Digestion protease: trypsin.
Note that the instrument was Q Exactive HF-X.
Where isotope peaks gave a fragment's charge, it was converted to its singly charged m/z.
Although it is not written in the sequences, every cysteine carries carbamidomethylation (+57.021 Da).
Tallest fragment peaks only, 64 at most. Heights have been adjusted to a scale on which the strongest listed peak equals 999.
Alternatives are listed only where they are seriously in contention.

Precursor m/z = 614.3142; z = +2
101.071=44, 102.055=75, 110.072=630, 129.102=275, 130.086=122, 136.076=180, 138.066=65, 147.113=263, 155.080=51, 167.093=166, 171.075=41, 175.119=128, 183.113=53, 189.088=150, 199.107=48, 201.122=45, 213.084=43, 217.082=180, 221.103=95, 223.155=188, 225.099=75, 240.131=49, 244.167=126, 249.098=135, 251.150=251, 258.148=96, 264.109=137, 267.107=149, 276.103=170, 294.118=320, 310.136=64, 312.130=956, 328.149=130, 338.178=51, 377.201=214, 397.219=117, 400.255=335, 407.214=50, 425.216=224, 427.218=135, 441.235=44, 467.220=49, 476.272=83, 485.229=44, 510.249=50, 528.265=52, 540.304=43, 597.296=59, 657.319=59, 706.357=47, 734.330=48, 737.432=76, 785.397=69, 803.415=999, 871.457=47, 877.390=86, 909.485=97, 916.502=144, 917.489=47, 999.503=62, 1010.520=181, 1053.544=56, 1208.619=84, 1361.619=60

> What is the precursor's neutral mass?
1226.614 Da, obtained as 2 × (m/z − 1.00728).

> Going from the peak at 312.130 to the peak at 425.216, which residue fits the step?
Here the gap is 113.086, a match for leucine or isoleucine (L/I) with its residue mass of 113.084.

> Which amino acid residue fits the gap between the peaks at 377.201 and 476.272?
The gap is 99.071, which matches valine (V), residue mass 99.068.

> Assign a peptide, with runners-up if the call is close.
SSHLPTEVTEK
How sure: firm

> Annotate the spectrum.
  147.113 y1
  377.201 y3
  476.272 y4
  706.357 y6
  803.415 y7
  916.502 y8
  1053.544 y9
  312.130 b3
  425.216 b4
  129.102 y1-H2O
  130.086 y1-NH3
  258.148 y2-H2O
  785.397 y7-H2O
  294.118 b3-H2O
  397.219 a4
  183.113 internal VT-H2O
  199.107 internal PT
  201.122 internal VT
  223.155 internal HL-CO
  225.099 internal SH
  251.150 internal HL
  328.149 internal PTE
  427.218 internal PTEV
  441.235 internal LPTE
  528.265 internal PTEVT
  102.055 imm(E)
  110.072 imm(H)

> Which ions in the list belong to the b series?
b3 and b4.

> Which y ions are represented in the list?
y1, y3, y4, y6, y7, y8 and y9.